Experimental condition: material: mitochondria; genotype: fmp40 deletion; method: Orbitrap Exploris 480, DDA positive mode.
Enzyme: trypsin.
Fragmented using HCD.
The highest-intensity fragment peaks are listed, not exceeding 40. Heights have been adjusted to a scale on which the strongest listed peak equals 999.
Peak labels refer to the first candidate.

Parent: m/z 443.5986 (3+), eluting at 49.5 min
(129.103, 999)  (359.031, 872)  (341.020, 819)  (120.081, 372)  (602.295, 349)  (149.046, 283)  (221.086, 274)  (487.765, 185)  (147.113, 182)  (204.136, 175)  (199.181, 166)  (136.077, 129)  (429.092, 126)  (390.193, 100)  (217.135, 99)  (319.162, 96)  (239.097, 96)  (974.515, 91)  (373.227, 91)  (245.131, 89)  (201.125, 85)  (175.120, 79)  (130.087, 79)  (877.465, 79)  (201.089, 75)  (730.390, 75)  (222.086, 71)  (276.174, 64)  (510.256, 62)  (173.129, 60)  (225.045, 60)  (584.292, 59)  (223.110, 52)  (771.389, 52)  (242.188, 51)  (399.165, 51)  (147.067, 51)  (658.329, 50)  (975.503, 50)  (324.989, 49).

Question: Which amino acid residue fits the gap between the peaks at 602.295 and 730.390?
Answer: The spacing of 128.095 matches lysine (K), whose residue mass is 128.095.

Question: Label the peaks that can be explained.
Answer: y1 (147.113), y2 (204.136), y3 (319.162), y5 (602.295), y6 (730.390), y7 (877.465), y8 (974.515), y8^2 (487.765), y1-H2O (129.103), y1-NH3 (130.087), y5-H2O (584.292), a2 (199.181), internal KPF (373.227), internal PWD (399.165), internal PFKPWD (771.389), imm F (120.081)

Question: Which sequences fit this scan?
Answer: LLKPFKPWDGK
ID confidence: 0.99

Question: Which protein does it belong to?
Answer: Aconitate hydratase, mitochondrial (ACO1, P19414), residues 564 to 574.

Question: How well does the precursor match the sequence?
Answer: The theoretical m/z is 443.5957, which gives an error of +6.6 ppm.

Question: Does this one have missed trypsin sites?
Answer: It has none.